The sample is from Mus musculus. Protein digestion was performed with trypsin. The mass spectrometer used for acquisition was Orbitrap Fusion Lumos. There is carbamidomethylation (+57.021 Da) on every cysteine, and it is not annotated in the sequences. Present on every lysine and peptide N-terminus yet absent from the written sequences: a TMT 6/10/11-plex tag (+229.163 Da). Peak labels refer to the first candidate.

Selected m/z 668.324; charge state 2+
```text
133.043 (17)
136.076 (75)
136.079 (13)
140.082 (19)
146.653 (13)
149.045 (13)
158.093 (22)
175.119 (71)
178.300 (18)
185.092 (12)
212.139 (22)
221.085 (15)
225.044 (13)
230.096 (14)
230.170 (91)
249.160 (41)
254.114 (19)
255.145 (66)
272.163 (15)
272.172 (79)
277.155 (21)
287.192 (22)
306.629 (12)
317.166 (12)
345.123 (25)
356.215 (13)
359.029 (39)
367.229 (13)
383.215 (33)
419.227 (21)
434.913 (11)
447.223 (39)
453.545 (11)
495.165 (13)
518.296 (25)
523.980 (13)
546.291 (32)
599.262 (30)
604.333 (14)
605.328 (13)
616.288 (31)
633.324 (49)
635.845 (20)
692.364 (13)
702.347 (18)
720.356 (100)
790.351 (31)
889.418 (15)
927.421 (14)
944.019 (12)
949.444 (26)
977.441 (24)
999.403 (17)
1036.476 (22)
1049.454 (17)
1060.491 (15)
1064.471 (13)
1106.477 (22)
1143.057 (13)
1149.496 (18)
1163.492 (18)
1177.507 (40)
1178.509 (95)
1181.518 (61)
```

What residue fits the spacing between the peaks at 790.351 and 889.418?
The peaks are 99.067 apart, matching valine (V) with residue mass 99.068.

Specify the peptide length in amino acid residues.
10 residues in total.

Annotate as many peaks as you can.
720.356 = b5, 230.170 = cleaved tag, 272.172 = y2, 175.119 = y1, 255.145 = y2-17, 633.324 = b4, 447.223 = b2, 546.291 = b3, 790.351 = y7, 616.288 = y5, 599.262 = y5-17, 949.444 = a7, 345.123 = internal SPC, 518.296 = a3, 977.441 = b7, 158.093 = y1-17, 287.192 = b1, 1036.476 = a8, 419.227 = a2, 702.347 = b5-18, 133.043 = C(cam) immonium, 1049.454 = y9, 889.418 = y8, 605.328 = a4, 692.364 = a5, 1064.471 = b8, 185.092 = internal SP

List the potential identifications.
GCVSSPCSPR
Certainty: confident

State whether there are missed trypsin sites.
None present.

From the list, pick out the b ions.
b1, b2, b3, b4, b5, b7 and b8.

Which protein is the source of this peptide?
Tsc22 domain family, member 4 (Tsc22d4, D3YZZ4), residues 31 to 40.